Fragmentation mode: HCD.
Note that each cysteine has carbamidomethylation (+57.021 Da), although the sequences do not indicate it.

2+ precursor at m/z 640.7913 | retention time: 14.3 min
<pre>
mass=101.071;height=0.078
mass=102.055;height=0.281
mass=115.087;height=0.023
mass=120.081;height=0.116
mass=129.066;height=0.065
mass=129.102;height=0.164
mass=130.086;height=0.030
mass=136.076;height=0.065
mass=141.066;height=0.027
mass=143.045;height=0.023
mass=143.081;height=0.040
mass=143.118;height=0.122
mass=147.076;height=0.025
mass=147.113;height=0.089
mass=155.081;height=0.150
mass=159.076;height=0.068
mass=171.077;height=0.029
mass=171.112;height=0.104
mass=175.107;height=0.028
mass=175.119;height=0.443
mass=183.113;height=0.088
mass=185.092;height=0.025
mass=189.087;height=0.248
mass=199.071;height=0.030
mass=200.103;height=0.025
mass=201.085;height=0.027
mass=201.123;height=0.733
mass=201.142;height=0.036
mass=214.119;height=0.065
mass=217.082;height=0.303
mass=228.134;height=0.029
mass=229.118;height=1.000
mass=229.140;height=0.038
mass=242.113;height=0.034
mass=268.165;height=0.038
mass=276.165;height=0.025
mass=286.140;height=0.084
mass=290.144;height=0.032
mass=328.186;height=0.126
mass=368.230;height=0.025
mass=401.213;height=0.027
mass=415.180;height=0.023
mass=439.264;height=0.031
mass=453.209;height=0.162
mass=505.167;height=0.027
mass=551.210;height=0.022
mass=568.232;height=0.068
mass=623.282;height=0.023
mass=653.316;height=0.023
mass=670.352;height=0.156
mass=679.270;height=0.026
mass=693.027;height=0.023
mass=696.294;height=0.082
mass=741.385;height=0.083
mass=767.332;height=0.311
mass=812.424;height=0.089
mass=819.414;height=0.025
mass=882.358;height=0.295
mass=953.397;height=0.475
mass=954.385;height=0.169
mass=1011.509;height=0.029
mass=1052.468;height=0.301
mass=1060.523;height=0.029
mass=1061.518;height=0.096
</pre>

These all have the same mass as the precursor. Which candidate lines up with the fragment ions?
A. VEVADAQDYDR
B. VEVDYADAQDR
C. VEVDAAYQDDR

VEVADAQDYDR, labeled A.

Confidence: firm
Fragment matches: 101.07 imm. Q, 102.06 imm. E, 136.08 imm. Y, 143.12 int VA-CO, 171.11 int VA, 175.12 y1, 200.10 int AQ, 201.12 a2, 229.12 b2, 286.14 int VAD, 290.14 y2, 328.19 b3, 415.18 int EVAD, 453.21 y3, 551.21 y4-NH3, 568.23 y4, 679.27 y5-NH3, 696.29 y5, 767.33 y6, 882.36 y7, 953.40 y8, 1052.47 y9